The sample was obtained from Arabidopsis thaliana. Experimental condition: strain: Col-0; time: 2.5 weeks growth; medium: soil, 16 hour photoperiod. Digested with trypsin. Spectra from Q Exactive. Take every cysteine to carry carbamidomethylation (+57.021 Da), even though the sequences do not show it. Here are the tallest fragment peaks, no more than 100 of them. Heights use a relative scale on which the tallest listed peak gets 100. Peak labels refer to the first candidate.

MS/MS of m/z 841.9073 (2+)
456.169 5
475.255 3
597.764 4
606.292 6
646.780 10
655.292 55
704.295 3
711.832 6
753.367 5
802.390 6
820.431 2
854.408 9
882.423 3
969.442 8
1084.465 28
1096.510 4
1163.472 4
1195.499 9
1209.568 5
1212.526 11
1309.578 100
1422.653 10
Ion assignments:
y4 475.255
y10-H2O^2 597.764
y5 606.292
y11-NH3^2 646.780
y11^2 655.292
internal PQDDTF 704.295
y12^2 711.832
y6 753.367
y7 854.408
y8 969.442
y9 1084.465
y10-NH3 1195.499
y10 1212.526
y11 1309.578
y12 1422.653
Candidate: IFLPQDDTFMQEAK - 99%
Mods: none | Calculated monoisotopic mass: 1681.8022 Da | Error: -1.3 ppm | Matched intensity: 90% | Cleavages seen: 9 of 13 | Observed mass: 1681.800 Da | Peptide ends: one end was not made by the enzyme